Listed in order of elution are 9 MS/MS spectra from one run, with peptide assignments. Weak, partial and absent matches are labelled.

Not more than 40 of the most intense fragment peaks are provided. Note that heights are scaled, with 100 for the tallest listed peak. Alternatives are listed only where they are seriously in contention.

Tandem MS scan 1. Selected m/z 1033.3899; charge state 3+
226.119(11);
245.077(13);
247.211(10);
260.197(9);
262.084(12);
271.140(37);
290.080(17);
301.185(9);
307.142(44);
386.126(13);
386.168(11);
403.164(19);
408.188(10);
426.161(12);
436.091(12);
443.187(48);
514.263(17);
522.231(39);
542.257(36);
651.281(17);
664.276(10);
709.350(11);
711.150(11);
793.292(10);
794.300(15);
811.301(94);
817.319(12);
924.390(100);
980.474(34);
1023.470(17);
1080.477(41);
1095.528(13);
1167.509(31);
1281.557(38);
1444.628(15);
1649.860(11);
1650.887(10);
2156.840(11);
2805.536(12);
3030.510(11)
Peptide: (cam)-VNDGVC(cam)DC(cam)C(cam)DGTDEYNSGVIC(cam)ENTC(cam)K, favoured, 75%
Observed mass: 3097.148 Da
What each peak is:
307.14,y2+
408.19,y3+
522.23,y4+
651.28,y5+
811.30,y6+
924.39,y7+
1023.47,y8+
1080.48,y9+
1167.51,y10+
1281.56,y11+
1444.63,y12+
271.14,b2+
386.17,b3+
443.19,b4+
542.26,b5+
817.32,b7+
793.29,y6-H2O+
426.16,b4-NH3+
514.26,a5+
245.08,int(DE)
262.08,int(TC(cam))
290.08,int(C(cam)E)
403.16,int(IC(cam)E)

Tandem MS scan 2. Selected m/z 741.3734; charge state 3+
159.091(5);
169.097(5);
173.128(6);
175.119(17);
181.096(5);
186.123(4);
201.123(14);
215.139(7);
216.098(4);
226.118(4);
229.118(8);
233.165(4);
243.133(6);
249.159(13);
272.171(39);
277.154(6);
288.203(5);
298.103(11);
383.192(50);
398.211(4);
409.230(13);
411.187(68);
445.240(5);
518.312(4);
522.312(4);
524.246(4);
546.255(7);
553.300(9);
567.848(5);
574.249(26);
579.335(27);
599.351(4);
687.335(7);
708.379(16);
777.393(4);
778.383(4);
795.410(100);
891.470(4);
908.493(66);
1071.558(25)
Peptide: LPPRSEDIYADPAAYVMRR selected as M+2, uncertain, 60%
Observed mass: 2221.098 Da (M+2 peak)
What each peak is:
175.12,y1+
795.41,b7+
398.21,b7++
908.49,b8+
1071.56,b9+
445.24,y3-NH3+
777.39,b7-H2O+
778.38,b7-NH3+
891.47,b8-NH3+

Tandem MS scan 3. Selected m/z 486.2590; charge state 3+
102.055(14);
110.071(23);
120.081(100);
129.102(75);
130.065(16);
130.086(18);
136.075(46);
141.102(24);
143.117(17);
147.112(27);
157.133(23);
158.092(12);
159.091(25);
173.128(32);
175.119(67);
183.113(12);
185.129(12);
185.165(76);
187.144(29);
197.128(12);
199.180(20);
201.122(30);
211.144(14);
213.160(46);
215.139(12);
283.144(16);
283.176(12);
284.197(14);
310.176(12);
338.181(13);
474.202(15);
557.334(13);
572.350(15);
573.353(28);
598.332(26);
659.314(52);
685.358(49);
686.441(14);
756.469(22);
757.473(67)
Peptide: none found
Observed mass: 1455.755 Da

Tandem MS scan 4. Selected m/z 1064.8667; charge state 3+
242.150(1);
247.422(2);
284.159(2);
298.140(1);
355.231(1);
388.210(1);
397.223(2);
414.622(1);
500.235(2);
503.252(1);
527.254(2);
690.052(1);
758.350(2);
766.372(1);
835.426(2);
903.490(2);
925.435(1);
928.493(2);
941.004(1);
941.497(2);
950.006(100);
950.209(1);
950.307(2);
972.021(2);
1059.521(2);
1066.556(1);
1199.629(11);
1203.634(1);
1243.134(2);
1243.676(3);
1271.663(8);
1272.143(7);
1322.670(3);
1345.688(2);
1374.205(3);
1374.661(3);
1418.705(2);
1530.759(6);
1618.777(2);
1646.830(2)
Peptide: TSLGSGFGSPSVTDPRPLNPSAYSSTTLPAAR selected as M+1, outside chance, 30%
Observed mass: 3191.578 Da (M+1 peak)
What each peak is:
903.49,y9+
1066.56,y10+
950.01,y18++
1199.63,y23++
1243.13,y24++
1271.66,y25++
503.25,b6+
397.22,y4-NH3+
1418.71,y14-NH3+
941.00,y18-H2O++
941.50,y18-NH3++
284.16,b3-H2O+
1059.52,b12-H2O+
500.24,int(PSVTD)

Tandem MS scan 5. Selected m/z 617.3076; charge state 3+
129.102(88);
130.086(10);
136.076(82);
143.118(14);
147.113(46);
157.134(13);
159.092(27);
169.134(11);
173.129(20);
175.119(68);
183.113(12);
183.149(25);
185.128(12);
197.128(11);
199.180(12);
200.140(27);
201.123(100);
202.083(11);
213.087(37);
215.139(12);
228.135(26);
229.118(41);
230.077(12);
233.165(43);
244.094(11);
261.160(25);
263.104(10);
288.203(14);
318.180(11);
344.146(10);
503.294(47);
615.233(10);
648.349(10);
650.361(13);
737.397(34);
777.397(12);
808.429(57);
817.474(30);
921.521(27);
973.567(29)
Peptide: (cam)-GDADQASNILASFGLSAR, outside chance, 35%
Observed mass: 1848.901 Da
What each peak is:
175.12,y1+
503.29,y5+
650.36,y6+
737.40,y7+
808.43,y8+
921.52,y9+
230.08,b2+
615.23,b6+
202.08,a2+
318.18,int(FGL)

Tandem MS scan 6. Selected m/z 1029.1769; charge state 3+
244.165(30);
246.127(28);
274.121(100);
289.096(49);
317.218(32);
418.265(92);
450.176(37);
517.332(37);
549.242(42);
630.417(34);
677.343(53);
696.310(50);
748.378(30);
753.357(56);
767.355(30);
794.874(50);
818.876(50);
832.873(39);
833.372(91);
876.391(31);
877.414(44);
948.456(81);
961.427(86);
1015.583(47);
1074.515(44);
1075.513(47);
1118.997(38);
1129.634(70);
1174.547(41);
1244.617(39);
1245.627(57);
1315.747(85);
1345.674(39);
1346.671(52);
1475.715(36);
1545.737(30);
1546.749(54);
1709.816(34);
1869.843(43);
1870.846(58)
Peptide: ASKYSGSQM(ox)EILAN(deam)QLTGLMDMKIFYK selected as M+1, outside chance, 30%; ASKYSGSQM(ox)EILANQLTGLMDMKIFYK selected as M+2, outside chance, 10%; ASKYSGSQ(deam)M(ox)EILANQLTGLMDMKIFYK selected as M+1, outside chance, 5%
Deamidation and a 13C precursor both add about 1 Da.
Observed mass: 3084.509 Da (M+1 peak)
What each peak is (top candidate):
1075.51,y8+
1245.63,y10+
1346.67,y11+

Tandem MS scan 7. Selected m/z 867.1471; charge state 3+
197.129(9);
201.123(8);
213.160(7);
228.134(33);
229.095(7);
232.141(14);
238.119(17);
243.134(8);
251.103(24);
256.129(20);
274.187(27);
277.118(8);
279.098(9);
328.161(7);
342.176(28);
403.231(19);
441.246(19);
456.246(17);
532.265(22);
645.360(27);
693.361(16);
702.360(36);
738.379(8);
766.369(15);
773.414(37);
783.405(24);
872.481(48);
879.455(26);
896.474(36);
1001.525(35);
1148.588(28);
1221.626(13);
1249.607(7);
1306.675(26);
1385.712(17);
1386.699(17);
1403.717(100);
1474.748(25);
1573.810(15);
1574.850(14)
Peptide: unknown
Observed mass: 2598.419 Da

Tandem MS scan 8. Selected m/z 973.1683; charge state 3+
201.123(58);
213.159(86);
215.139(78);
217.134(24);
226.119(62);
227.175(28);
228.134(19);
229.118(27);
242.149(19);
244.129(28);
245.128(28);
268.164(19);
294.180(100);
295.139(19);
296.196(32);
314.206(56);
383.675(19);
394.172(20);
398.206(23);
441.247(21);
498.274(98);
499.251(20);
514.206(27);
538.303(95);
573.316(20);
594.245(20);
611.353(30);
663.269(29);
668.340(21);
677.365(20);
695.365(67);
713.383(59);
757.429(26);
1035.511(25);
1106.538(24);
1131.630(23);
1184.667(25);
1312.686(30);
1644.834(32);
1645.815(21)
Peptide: TGPAATTLPD(-h2o)GAAAESLVESSEVAVIGFFK, outside chance, 25%; TGPAATT(-h2o)LPDGAAAESLVESSEVAVIGFFK, outside chance, 10%
Positional isomers that this scan does not fully resolve.
Observed mass: 2916.483 Da
What each peak is (top candidate):
294.18,y2+
441.25,y3+
498.27,y4+
611.35,y5+
1312.69,y12+
398.21,b5+
499.25,b6+
713.38,b8+
1035.51,b12+
1106.54,b13+
695.37,b8-H2O+
228.13,a3+
226.12,int(GPA)
244.13,int(AAT)
394.17,int(PD(-h2o)GAA)

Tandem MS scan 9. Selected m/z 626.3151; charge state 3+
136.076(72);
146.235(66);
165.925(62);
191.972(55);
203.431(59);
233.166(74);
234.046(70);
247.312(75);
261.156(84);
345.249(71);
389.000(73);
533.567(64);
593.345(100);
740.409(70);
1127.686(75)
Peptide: unidentified
Observed mass: 1875.923 Da

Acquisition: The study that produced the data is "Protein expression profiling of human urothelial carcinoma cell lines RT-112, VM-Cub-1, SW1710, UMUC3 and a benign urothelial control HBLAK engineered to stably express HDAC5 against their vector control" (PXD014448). Sample: Homo sapiens. Proteins were subjected to digestion with trypsin. Which instrument and fragmentation? Q Exactive and HCD.